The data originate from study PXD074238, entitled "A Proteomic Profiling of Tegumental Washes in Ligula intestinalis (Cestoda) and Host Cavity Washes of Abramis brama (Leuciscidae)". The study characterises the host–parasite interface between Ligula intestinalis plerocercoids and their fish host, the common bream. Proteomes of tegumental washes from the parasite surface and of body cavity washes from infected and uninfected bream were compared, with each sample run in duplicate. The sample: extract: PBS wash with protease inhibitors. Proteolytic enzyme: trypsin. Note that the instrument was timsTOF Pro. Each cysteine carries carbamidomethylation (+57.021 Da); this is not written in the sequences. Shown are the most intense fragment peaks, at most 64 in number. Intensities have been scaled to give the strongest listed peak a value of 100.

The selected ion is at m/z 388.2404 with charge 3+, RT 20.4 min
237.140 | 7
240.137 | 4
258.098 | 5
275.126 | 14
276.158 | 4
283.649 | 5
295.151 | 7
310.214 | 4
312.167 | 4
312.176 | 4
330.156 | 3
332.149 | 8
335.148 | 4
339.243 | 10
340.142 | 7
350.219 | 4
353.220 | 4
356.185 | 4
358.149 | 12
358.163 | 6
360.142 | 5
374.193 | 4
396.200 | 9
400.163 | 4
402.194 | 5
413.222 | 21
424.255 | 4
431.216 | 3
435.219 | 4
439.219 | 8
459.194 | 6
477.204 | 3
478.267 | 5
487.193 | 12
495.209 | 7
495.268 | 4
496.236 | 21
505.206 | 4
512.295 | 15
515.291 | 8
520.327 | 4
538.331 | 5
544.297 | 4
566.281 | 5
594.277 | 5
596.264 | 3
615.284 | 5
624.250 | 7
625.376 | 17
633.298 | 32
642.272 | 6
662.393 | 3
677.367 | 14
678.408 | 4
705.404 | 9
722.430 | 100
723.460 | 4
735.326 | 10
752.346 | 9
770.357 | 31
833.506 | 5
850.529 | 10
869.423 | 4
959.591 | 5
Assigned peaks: 295.151 is y2-NH3; 310.214 is internal PLV; 312.176 is y2; 396.200 is y3-NH3; 413.222 is y3; 424.255 is b4-NH3; 495.268 is y4-NH3; 512.295 is y4; 520.327 is b5-H2O; 538.331 is b5; 625.376 is y5; 705.404 is y6-NH3; 722.430 is y6; 833.506 is y7-NH3; 850.529 is y7
Putative peptide: VNVKPLVTHR
Chance of being right: 99%
Mods: none
Chemical formula: C52H91N17O13
Monoisotopic mass: 1161.6982 Da
Precursor mass error: +1.0 ppm
Explained intensity: 38%
Bonds covered: 6 of 9
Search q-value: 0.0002